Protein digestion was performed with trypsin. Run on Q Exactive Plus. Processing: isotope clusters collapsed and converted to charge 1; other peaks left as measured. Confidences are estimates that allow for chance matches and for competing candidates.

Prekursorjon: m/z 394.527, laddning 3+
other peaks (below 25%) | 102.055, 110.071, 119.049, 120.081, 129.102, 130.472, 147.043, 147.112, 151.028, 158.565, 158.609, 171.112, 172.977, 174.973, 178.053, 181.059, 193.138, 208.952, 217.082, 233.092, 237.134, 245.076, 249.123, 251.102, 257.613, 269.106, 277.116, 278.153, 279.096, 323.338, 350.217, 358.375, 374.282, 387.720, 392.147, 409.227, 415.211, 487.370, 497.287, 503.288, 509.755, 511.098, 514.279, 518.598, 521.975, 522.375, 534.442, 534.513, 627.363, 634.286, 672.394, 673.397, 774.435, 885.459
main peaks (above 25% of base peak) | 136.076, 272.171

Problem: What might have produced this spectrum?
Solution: YDEFLVHMK
Confidence: confident, 99%
Other possibilities: none close

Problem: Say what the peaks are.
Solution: y1+ at 147.112, y2+ at 278.153, y3+ at 415.211, y4+ at 514.279, y5+ at 627.363, y6+ at 774.435, y6++ at 387.720, y8++ at 509.755, b2+ at 279.096, y1-H2O+ at 129.102, y7-H2O+ at 885.459, a2+ at 251.102, int(DE-CO) at 217.082, int(VH) at 237.134, int(DE) at 245.076, int(EF-CO) at 249.123, int(HM) at 269.106, int(EF) at 277.116, int(LVH) at 350.217, int(DEF) at 392.147, int(FLVH) at 497.287, immonium E at 102.055, immonium H at 110.071, immonium F at 120.081, immonium Y at 136.076

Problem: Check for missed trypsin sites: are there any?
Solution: No missed cleavages.

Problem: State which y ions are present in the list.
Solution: y1, y2, y3, y4, y5, y6 and y8.

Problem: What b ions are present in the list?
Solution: b2.

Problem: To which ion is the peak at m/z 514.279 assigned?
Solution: At m/z 514.279: y4+, corresponding to the last 4 residues (VHMK), charge 1+.